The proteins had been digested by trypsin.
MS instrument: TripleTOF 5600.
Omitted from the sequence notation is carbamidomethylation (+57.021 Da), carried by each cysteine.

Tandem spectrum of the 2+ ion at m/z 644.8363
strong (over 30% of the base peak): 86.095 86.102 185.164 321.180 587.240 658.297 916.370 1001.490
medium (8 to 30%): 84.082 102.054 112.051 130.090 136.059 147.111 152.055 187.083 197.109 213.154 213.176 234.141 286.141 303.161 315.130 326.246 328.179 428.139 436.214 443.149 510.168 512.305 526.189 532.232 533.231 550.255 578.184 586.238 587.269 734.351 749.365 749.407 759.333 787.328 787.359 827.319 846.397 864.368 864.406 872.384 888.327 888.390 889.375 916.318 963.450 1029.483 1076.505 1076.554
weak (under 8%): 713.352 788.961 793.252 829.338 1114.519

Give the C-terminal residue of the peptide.
K, lysine.

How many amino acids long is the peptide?
Residues: 12.

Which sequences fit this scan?
VIIVDAQNDSSK
Match confidence: 0.99

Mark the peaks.
m/z 84.082: immonium K-NH3
m/z 86.095: immonium L/I
m/z 147.111: y1
m/z 185.164: a2
m/z 234.141: y2
m/z 286.141: int. VDA
m/z 303.161: y3-H2O
m/z 315.130: int. DAQ
m/z 321.180: y3
m/z 326.246: b3
m/z 532.232: y5-H2O
m/z 550.255: y5
m/z 864.368: y8
m/z 963.450: y9
m/z 1076.505: y10

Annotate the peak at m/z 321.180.
The ion at m/z 321.180 is y3, corresponding to the last 3 residues (SSK), charge 1+.